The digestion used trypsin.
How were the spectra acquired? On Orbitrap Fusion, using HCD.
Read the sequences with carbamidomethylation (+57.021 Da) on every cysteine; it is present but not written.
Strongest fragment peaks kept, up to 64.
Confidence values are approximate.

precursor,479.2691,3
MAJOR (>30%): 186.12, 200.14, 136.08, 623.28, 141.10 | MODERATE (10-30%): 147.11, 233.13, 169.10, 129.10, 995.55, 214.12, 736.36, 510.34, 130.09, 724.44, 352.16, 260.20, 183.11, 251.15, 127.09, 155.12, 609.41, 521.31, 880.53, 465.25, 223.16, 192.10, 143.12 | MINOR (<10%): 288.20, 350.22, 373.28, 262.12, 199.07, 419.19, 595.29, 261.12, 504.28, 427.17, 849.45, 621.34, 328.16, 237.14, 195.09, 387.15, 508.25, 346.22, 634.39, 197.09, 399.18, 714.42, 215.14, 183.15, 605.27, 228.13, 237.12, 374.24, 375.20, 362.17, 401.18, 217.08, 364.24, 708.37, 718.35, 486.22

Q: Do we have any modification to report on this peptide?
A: No modification to report.

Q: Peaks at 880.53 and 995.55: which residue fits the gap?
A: The peaks are 115.02 apart, matching aspartate (D) with residue mass 115.03.

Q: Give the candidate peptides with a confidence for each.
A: NVNIDGVDVHILK [99%]

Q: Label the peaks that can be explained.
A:
m/z 186.12: a2
m/z 147.11: y1
m/z 129.10: y1-H2O
m/z 995.55: y9
m/z 214.12: b2
m/z 510.34: y4
m/z 130.09: y1-NH3
m/z 724.44: y6
m/z 352.16: int(DVH)
m/z 260.20: y2
m/z 609.41: y5
m/z 880.53: y8
m/z 465.25: int(DVHI)
m/z 350.22: int(VHI)
m/z 373.28: y3
m/z 595.29: b6-H2O
m/z 328.16: b3
m/z 387.15: int(DGVD)
m/z 197.09: b2-NH3
m/z 364.24: int(HIL)

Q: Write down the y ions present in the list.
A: y1, y2, y3, y4, y5, y6, y8 and y9.

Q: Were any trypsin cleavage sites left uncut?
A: None.

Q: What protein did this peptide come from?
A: Glycosyltransferase WbuB (DNF10_05685, A0A323TVI8), residues 61 to 73.